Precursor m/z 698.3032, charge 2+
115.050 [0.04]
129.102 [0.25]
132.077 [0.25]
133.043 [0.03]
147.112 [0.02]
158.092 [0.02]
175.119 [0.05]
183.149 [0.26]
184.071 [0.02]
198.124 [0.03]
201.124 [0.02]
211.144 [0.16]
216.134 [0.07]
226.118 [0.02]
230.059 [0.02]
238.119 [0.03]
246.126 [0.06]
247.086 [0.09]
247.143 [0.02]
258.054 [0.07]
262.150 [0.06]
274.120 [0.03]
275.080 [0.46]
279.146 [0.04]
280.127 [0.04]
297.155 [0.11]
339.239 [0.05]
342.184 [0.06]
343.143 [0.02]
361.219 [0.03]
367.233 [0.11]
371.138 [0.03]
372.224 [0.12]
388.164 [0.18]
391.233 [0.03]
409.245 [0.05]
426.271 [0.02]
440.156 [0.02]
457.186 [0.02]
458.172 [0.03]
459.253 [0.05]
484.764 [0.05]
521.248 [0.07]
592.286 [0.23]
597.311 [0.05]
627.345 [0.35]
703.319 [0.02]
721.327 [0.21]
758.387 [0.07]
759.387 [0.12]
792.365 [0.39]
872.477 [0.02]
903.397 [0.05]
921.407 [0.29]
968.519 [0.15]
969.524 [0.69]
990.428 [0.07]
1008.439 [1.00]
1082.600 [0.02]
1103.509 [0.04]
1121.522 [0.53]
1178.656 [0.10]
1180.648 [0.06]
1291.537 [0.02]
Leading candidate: NC(+57.02)LSEAEAC(+57.02)VSR, 0.99
Theoretical neutral mass: 1394.5918 Da
Precursor mass error: -0.0 ppm
Intensity explained: 53%
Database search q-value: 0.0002
Neutral mass: 1394.592 Da
Identified fragments:
115.050 [0.04] ?
129.102 [0.25] ?
132.077 [0.25] ?
133.043 [0.03] immonium C(cam)
147.112 [0.02] ?
158.092 [0.02] y1-NH3
175.119 [0.05] y1
183.149 [0.26] ?
184.071 [0.02] ?
198.124 [0.03] ?
201.124 [0.02] int(LS)
211.144 [0.16] ?
216.134 [0.07] ?
226.118 [0.02] ?
230.059 [0.02] ?
238.119 [0.03] ?
246.126 [0.06] int(C(+57.02)L-CO)
247.086 [0.09] a2
247.143 [0.02] ?
258.054 [0.07] b2-NH3
262.150 [0.06] y2
274.120 [0.03] int(C(+57.02)L)
275.080 [0.46] b2
279.146 [0.04] ?
280.127 [0.04] ?
297.155 [0.11] ?
339.239 [0.05] ?
342.184 [0.06] ?
343.143 [0.02] ?
361.219 [0.03] y3
367.233 [0.11] ?
371.138 [0.03] b3-NH3
372.224 [0.12] ?
388.164 [0.18] b3
391.233 [0.03] ?
409.245 [0.05] ?
426.271 [0.02] ?
440.156 [0.02] ?
457.186 [0.02] b4-H2O
458.172 [0.03] b4-NH3
459.253 [0.05] ?
484.764 [0.05] ?
521.248 [0.07] y4
592.286 [0.23] y5
597.311 [0.05] ?
627.345 [0.35] ?
703.319 [0.02] y6-H2O
721.327 [0.21] y6
758.387 [0.07] ?
759.387 [0.12] ?
792.365 [0.39] y7
872.477 [0.02] ?
903.397 [0.05] y8-H2O
921.407 [0.29] y8
968.519 [0.15] ?
969.524 [0.69] ?
990.428 [0.07] y9-H2O
1008.439 [1.00] y9
1082.600 [0.02] ?
1103.509 [0.04] y10-H2O
1121.522 [0.53] y10
1178.656 [0.10] ?
1180.648 [0.06] ?
1291.537 [0.02] ?

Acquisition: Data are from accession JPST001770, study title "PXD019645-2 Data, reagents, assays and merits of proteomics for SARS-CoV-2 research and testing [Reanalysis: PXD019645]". The peptides come from proteins digested with trypsin. Measurements were performed with Orbitrap Fusion Lumos as the instrument.